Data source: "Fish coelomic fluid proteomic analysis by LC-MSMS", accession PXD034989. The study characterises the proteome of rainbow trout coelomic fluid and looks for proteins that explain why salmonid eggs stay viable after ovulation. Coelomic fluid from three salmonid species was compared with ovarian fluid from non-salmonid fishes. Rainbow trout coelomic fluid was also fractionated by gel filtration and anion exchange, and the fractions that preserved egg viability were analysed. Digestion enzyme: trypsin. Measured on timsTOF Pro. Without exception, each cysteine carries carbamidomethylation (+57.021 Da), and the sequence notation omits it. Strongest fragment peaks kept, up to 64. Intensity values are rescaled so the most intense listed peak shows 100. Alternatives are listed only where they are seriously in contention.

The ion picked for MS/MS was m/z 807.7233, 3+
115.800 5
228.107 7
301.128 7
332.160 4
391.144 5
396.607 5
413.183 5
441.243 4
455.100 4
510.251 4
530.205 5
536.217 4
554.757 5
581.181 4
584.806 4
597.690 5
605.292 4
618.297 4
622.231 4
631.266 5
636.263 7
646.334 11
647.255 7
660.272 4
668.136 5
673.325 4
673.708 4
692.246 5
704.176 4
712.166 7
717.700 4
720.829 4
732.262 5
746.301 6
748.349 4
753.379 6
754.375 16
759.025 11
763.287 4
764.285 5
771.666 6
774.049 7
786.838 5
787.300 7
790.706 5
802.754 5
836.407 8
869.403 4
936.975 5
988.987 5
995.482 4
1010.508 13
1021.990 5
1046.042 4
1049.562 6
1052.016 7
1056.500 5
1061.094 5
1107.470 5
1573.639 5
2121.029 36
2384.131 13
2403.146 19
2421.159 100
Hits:
1. YHTESQFLTEHGGNLYHLFK (0.60)
Observed mass: 2420.148 Da
Assigned peaks: b2+ (301.128), y10-NH3++ (584.806), b6+ (746.301), y16-H2O++ (936.975), y17++ (1010.508), y18-H2O++ (1052.016), y18+ (2121.029), precursor+ (2421.159)